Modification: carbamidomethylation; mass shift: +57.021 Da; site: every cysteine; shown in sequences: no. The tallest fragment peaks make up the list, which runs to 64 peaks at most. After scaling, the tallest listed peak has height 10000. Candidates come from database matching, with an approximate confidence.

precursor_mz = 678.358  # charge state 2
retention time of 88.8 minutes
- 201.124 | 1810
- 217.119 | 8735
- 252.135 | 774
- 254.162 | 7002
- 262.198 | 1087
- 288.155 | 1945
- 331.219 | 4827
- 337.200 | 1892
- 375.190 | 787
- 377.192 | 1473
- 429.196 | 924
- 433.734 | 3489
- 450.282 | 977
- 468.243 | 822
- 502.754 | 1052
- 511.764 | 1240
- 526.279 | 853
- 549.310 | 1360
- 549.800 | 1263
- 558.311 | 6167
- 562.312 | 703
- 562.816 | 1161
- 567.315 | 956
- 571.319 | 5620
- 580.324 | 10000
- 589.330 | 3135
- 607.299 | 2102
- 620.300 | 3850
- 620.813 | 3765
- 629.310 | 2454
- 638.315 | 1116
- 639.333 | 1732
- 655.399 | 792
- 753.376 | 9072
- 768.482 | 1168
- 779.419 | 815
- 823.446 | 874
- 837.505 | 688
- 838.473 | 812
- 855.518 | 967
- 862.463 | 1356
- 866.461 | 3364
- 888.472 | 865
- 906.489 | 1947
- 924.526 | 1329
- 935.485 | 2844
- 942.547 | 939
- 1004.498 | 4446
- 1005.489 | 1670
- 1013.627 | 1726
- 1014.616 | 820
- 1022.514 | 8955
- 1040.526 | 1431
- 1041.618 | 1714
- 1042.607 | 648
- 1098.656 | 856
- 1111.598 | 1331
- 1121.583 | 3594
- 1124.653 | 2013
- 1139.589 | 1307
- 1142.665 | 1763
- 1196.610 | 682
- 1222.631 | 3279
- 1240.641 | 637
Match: R(+6.02)VS(+79.97)PLNLSSVTP
Certainty: confident
Modifications: a heavy SILAC label on R1 and phosphorylation on S3
Elemental formula: C49[13C]6H97N16O21P
Organism: Homo sapiens
Observed mass: 1354.701 Da
Residues whose order the peaks leave open: R1-V2, P4-L5
Peak annotations: 201.124 internal LS | 217.119 y2 | 262.198 b2 | 288.155 internal LSS | 331.219 b3-H3PO4 | 375.190 internal SSVT | 377.192 b6++ | 429.196 b3 | 433.734 b7++ | 468.243 b8-H2O++ | 511.764 b9-H2O++ | 639.333 b5 | 655.399 b6-H3PO4 | 753.376 b6 | 768.482 b7-H3PO4 | 855.518 b8-H3PO4 | 866.461 b7 | 935.485 b8-H2O | 942.547 b9-H3PO4 | 1022.514 b9-H2O | 1040.526 b9 | 1041.618 b10-H3PO4 | 1111.598 a10 | 1121.583 b10-H2O | 1139.589 b10 | 1142.665 b11-H3PO4 | 1222.631 b11-H2O | 1240.641 b11

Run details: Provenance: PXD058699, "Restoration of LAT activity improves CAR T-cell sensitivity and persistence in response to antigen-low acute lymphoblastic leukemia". The sample was sourced from Homo sapiens. Conditions of this sample: strain: Jurkat (CD22BBz CAR clone) co-incubated with NALM6; material: cells; time: 15 min co-incubation; extract: phosphopeptides (TiO2 and Fe-NTA enrichment); fraction: high pH fraction 11. The protease here was trypsin. The spectra come from Q Exactive HF-X, and fragmentation was by HCD.